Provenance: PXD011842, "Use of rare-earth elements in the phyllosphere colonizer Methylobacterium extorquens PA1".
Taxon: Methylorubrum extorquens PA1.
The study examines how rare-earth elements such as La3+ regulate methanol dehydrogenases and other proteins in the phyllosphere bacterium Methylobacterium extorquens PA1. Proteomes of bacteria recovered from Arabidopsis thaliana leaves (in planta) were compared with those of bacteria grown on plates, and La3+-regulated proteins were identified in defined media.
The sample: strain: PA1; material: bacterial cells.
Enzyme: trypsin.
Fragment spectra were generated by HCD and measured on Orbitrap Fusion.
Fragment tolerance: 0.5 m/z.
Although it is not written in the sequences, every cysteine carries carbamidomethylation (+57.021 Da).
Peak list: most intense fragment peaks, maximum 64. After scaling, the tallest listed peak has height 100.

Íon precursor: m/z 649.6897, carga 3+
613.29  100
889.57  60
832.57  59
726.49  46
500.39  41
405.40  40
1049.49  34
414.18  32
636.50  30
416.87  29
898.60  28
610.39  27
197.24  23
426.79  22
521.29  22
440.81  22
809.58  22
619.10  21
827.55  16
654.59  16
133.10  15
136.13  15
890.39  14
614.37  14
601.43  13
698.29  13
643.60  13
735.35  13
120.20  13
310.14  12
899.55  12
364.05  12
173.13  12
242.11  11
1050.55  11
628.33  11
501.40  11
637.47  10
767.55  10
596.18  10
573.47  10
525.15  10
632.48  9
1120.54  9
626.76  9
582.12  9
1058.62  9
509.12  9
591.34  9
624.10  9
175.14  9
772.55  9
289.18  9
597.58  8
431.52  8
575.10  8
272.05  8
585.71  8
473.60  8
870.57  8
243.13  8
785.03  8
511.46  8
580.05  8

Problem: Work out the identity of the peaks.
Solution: 521.29 [y5]; 636.50 [y6 +D]; 735.35 [y7 +V]; 832.57 [y8 +P]; 416.87 [y8++]; 889.57 [y9 +G]; 1049.49 [y10 +C]; 1120.54 [y11 +A]; 500.39 [b4]; 613.29 [b5 +L]; 726.49 [b6 +L]; 364.05 [b6++]; 827.55 [b7 +T]; 414.18 [b7++]; 898.60 [b8 +A]; 1058.62 [b9 +C]; 809.58 [b7-H2O]; 120.20 [imm F]; 501.40 [b4 isotope]; 614.37 [b5 isotope]; 637.47 [y6 isotope]; 890.39 [y9 isotope]; 899.55 [b8 isotope]; 1050.55 [y10 isotope]

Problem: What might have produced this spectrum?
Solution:
#1 RFPVLLTACGPVDGFGLK - high, 99%

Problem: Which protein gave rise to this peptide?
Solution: Chromosomal replication initiator protein DnaA domain-containing protein (KEC54_11790, A0AAX3WMV5), residues 121 to 138 (not unique: other genes encoding it, 1).

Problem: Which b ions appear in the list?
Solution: b4, b5, b6, b7, b8 and b9.